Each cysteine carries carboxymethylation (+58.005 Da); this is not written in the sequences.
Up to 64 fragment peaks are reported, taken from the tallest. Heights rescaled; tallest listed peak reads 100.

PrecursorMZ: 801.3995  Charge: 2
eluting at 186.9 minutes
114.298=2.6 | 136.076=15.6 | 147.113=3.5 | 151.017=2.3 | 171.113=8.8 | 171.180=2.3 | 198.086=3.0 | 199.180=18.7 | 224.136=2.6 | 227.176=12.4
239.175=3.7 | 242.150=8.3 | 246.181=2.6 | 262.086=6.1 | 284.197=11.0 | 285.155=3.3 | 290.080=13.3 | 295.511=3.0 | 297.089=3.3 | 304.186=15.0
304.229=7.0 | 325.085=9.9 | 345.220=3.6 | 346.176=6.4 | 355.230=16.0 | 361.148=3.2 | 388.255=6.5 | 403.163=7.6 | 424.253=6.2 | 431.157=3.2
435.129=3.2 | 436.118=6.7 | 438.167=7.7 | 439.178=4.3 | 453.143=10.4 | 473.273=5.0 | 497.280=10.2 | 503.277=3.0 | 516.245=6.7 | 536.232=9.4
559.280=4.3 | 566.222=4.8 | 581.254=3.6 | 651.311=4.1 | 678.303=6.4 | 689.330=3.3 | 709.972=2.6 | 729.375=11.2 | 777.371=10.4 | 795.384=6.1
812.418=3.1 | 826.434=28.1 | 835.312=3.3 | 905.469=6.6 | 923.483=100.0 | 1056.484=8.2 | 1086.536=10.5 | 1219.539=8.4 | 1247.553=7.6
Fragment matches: 147.113 = y1, 246.181 = y2, 388.255 = y4, 503.277 = y5, 729.375 = y7, 826.434 = y8, 923.483 = y9, 1086.536 = y10, 1247.553 = y11, 227.176 = b2, 355.230 = b3, 516.245 = b4, 905.469 = y9-18, 199.180 = a2, 171.113 = int. AV, 242.150 = int. LQ, 262.086 = int. QC-28, 290.080 = int. QC, 297.089 = int. CY-28, 325.085 = int. CY, 403.163 = int. LQC, 439.178 = int. PPED, 453.143 = int. QCY, 536.232 = int. PPPED, 566.222 = int. LQCY, 581.254 = int. PPEDAA, 136.076 = immonium Y
Peptide: LLQCYPPPEDAAVK (almost certain, 99%)
PTMs: only the fixed ones; Calculated monoisotopic mass: 1600.7807 Da; Precursor mass error: +2.3 ppm; Intensity explained: 66%; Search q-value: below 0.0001; Observed mass: 1600.784 Da; Stretches of unproven order: P8-E9

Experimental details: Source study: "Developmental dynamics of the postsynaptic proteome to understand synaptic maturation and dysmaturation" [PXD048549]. Species in the dataset: Callithrix jacchus and Mus musculus. Recorded for this sample: health: normal; time: adult; extract: postsynaptic density fraction. The peptides result from digestion with trypsin. Data were collected with HCD fragmentation on Q Exactive HF-X.